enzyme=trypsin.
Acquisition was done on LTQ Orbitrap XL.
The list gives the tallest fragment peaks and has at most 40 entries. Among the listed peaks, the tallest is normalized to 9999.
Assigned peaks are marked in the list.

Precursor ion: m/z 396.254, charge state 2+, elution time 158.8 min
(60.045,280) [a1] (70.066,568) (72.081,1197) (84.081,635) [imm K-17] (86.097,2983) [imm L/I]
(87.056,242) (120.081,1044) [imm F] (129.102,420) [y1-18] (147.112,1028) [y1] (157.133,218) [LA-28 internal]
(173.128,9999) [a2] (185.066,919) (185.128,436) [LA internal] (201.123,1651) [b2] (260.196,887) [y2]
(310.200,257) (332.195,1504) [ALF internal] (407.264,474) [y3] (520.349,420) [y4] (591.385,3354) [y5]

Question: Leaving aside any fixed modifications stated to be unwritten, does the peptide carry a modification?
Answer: Negative.

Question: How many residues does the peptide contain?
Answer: 7 residues long.

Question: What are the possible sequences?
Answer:
* SLALFLK: 0.98

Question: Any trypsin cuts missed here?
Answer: No site was missed.

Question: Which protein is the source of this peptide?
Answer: diguanylate cyclase (PP_0563, Q88QD1), residues 349 to 355.